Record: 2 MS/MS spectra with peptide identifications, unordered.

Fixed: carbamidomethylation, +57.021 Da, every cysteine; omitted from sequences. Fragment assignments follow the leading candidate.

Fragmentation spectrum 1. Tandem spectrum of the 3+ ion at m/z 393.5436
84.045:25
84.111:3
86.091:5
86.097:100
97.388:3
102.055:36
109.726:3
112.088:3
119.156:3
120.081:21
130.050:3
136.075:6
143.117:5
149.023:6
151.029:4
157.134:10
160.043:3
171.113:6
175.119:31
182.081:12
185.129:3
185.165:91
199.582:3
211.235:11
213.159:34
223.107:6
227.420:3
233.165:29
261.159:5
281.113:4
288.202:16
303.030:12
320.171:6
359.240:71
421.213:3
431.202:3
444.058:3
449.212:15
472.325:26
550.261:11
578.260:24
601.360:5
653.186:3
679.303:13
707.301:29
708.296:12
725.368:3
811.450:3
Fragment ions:
y1	175.119
y2	288.202
y3	359.240
y4	472.325
y5	601.360
b2	320.171
b3	449.212
b4	578.260
b5	707.301
b3-H2O	431.202
b4-NH3++	281.113
a3	421.213
a4	550.261
a5	679.303
int(IA-CO)	157.134
int(IA)	185.129
imm(E-H2O)	84.045
imm(L/I)	86.097
imm(E)	102.055
imm(R-NH3)	112.088
imm(Y)	136.075
Top hit: RYEEEIALR (0.99)
Mods: none; Formula: C51H83N15O17; Precursor mass error: -0.1 ppm; Intensity explained: 60%; Measured neutral mass: 1177.609 Da

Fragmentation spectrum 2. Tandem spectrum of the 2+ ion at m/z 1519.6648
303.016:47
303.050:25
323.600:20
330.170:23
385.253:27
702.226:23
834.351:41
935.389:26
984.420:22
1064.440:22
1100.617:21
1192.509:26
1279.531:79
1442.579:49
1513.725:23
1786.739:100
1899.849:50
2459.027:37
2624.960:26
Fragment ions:
y3	385.253
y6	834.351
y7	935.389
y8	1064.440
y9	1192.509
y10	1279.531
y11	1442.579
y15	1786.739
y16	1899.849
y21	2459.027
b3	330.170
Top hit: TDLYSPSSCQLGSSLYSQETCCEPIR (0.90)
Mods: only the fixed ones; Formula: C125H196N34O48S3; Precursor mass error: +1.5 ppm; Intensity explained: 70%; Measured neutral mass: 3037.315 Da

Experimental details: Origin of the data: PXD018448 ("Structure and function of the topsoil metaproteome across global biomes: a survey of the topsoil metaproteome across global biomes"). The sample: organism: soil microbial community; material: topsoil (0-10 cm, composite); extract: SDS boiling extraction, in-gel tryptic digest. Digestion was done with trypsin. Tandem mass spectra were obtained on Q Exactive by means of HCD fragmentation.